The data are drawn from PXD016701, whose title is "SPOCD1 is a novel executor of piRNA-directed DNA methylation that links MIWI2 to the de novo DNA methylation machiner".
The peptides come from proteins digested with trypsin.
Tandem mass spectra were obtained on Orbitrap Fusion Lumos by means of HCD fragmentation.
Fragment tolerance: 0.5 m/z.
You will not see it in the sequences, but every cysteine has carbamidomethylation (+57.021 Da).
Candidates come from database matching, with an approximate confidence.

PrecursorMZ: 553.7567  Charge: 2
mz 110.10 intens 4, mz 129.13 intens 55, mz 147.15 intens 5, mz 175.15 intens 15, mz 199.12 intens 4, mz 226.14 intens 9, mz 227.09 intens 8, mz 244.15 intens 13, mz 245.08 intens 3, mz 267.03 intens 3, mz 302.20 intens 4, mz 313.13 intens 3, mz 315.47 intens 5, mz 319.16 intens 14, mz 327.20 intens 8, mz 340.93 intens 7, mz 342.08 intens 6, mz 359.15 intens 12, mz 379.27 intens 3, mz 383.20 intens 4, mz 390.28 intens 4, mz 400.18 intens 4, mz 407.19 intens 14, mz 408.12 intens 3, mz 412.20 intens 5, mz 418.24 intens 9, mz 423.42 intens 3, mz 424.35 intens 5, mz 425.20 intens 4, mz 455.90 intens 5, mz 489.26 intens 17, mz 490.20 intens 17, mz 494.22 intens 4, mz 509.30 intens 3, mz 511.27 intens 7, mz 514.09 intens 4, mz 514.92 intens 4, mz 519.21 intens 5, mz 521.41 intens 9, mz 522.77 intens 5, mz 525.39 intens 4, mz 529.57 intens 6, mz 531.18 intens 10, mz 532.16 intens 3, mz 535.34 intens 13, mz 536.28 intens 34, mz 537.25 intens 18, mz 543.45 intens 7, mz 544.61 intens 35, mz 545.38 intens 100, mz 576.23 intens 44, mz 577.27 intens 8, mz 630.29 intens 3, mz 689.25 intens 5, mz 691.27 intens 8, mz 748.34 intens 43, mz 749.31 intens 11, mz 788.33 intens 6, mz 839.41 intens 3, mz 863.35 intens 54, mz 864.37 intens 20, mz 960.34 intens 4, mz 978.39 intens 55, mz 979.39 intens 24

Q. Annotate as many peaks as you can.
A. 175.15: y1 +R; 319.16: y3 +GS; 418.24: y4 +V; 489.26: y5 +A; 576.23: y6 +S; 691.27: y7 +D; 748.34: y8 +G; 863.35: y9 +D; 978.39: y10 +D; 490.20: y10 2+; 244.15: b2 +KD; 359.15: b3 +D; 531.18: b5 +GD; 689.25: b7 +SA; 788.33: b8 +V; 302.20: y3-NH3; 400.18: y4-H2O; 960.34: y10-H2O; 226.14: b2-H2O; 514.09: b5-NH3; 544.61: parent-H2O 2+; 532.16: b5 M+1; 577.27: y6 M+1; 749.31: y8 M+1; 864.37: y9 M+1; 979.39: y10 M+1

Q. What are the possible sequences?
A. KDDGDSAVGSR
Assignment confidence: 0.99

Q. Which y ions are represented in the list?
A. y1, y3, y4, y5, y6, y7, y8, y9 and y10.

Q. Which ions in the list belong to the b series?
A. b2, b3, b5, b7 and b8.

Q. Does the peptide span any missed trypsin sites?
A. 1 found, after K1.